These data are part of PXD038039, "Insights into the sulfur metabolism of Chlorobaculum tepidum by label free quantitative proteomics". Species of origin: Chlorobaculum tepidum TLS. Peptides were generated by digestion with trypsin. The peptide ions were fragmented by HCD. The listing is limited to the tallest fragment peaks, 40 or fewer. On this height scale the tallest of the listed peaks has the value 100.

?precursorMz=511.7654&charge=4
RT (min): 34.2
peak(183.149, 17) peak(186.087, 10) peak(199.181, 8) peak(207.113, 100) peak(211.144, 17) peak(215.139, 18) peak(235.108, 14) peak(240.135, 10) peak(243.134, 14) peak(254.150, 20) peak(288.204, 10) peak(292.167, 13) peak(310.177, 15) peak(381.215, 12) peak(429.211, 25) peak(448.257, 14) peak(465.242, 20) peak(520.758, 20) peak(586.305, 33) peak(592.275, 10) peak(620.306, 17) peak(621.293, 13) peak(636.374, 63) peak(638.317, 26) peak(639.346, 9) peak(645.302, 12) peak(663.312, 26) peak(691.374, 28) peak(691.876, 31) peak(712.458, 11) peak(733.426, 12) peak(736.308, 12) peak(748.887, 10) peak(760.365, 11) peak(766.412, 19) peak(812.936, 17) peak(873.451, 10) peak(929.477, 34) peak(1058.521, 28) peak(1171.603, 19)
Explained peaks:
- 310.18: y2
- 381.22: y3
- 638.32: y5
- 766.41: y6
- 929.48: y7
- 465.24: y7(2+)
- 1058.52: y8
- 1171.60: y9
- 586.31: y9(2+)
- 691.37: y11(2+)
- 748.89: y12(2+)
- 812.94: y13(2+)
- 235.11: b2
- 663.31: b6
- 760.37: b7
- 873.45: b8
- 292.17: y2-H2O
- 620.31: y5-H2O
- 621.29: y5-NH3
- 520.76: y8-H2O(2+)
- 645.30: b6-H2O
- 207.11: a2
- 183.15: internal-PL-CO
- 186.09: internal-GQ
- 211.14: internal-PL
- 215.14: internal-LE-CO
- 243.13: internal-LE
- 429.21: internal-GQKD
- 691.88: y11(2+) iso1
Ranking: {"AYGQKDPLLEYKQEAYK": "secure, 99%"}
Modifications: none
Error: +0.6 ppm
Share of listed intensity explained: 78%
Protein match: Protein translocase subunit SecA (secA, Q8KD18)
Residues whose order the peaks leave open: A1-Y2, G3-Q4, Q13-E14, Y16-K17